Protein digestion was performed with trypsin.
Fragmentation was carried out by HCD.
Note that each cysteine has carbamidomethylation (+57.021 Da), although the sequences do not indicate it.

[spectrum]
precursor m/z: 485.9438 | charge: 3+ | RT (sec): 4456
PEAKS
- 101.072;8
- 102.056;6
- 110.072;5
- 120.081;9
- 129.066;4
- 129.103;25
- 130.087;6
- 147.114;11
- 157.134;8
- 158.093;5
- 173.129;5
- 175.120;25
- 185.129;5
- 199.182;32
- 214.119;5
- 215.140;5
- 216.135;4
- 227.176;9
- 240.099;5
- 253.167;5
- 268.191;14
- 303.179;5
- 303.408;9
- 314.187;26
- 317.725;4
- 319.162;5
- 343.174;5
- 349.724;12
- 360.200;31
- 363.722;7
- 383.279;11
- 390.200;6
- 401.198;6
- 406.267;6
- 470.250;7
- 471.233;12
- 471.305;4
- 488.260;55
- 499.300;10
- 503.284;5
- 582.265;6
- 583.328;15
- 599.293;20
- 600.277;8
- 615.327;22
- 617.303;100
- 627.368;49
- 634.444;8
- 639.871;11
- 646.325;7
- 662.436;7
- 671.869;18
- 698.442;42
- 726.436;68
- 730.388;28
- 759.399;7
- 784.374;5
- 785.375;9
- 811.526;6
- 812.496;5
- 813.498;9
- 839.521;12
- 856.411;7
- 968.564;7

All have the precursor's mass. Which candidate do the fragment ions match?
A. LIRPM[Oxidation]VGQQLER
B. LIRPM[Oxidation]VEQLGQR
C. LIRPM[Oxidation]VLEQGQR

Select C (LIRPM[Oxidation]VLEQGQR). For the b and y ions, the match counts are 10 for A, 12 for B and 16 for C.

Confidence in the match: secure
Interpreted peaks: Q immonium at 101.072 | E immonium at 102.056 | y_1-NH3 at 158.093 | y_1 at 175.120 | a_2 at 199.182 | b_2 at 227.176 | y_2 at 303.179 | b_5++ at 314.187 | y_3-NH3 at 343.174 | y_3 at 360.200 | b_6++ at 363.722 | b_3 at 383.279 | int RPM[Oxidation] at 401.198 | y_4-H2O at 470.250 | y_4-NH3 at 471.233 | y_4 at 488.260 | y_10-CH4SO++ at 583.328 | y_5-H2O at 599.293 | y_5-NH3 at 600.277 | y_10++ at 615.327 | y_5 at 617.303 | b_5 at 627.368 | y_11-CH4SO++ at 639.871 | b_6-CH4SO at 662.436 | y_11++ at 671.869 | a_6 at 698.442 | b_6 at 726.436 | y_6 at 730.388 | a_7 at 811.526 | b_7 at 839.521 | b_8 at 968.564